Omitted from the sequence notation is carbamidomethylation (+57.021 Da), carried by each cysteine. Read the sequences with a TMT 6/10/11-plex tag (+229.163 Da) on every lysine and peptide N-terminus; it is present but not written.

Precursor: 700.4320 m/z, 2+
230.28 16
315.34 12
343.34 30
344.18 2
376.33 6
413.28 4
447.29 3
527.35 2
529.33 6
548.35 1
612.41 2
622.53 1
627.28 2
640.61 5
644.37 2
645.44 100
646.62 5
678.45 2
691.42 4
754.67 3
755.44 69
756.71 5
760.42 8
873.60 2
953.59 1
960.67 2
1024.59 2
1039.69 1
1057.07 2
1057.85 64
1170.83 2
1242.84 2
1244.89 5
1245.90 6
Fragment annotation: 376.33 (y1+ +K), 447.29 (y2+ +A), 548.35 (y3+ +T), 645.44 (y4+ +P), 760.42 (y5+ +D), 1057.85 (y8+ +PSI), 529.33 (y8++), 343.34 (b1+ +L), 527.35 (b3+ +PS), 640.61 (b4+ +I), 755.44 (b5+ +D), 953.59 (b7+ +PT), 1024.59 (b8+ +A), 627.28 (y4-H2O+), 1039.69 (y8-H2O+), 622.53 (b4-H2O+), 315.34 (a1+), 612.41 (a4+), 691.42 (prec-H2O++), 646.62 (y4+ iso1)
Putative peptide: LPSIDPTAK
Match probability: 0.99
PTMs: only the fixed ones; Monoisotopic mass: 1398.8488 Da; Share of listed intensity explained: 86%; Backbone bonds with an ion: 7 of 8; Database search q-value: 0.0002; Protein match: Nucleolar GTP-binding protein 1 (PAPYR_7675, A0ABQ8UF03); Taxon: Paratrimastix pyriformis; Neutral mass: 1398.849 Da; Order not shown by the fragments: P2-S3

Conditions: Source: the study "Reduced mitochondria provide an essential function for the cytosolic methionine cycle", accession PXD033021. Sample species: Paratrimastix pyriformis. Peptides were generated by digestion with trypsin. Acquired on Orbitrap Fusion with CID. MS2 resolution: low (0.5 m/z tolerance).